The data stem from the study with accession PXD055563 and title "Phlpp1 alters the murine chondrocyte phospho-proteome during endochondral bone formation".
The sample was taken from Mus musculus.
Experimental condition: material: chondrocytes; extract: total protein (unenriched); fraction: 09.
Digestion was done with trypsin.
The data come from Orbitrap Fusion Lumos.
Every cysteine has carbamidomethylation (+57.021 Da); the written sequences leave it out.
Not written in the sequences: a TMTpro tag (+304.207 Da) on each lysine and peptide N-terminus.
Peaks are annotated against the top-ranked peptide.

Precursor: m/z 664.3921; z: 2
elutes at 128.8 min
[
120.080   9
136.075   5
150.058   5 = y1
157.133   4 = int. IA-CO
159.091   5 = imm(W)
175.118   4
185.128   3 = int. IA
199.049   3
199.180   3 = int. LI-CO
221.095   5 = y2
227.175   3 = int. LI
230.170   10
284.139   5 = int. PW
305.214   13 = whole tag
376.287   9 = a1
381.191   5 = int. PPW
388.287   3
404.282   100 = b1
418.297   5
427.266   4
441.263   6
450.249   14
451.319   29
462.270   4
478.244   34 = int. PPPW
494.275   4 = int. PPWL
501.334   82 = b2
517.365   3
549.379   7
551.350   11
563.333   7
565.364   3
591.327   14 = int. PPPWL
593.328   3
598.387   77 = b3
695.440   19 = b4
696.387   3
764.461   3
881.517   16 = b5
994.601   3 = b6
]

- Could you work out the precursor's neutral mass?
  1326.770 Da [(m/z − 1.00728) × 2].

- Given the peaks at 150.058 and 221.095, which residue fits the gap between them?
  It works out to 71.037, which fits alanine (A) (residue mass 71.037).

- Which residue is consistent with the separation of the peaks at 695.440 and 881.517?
  For a gap of 186.077, the match is tryptophan (W), with residue mass 186.079.

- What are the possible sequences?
  VPPPWLIAM (confidence 0.99)

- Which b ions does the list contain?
  b1, b2, b3, b4, b5 and b6.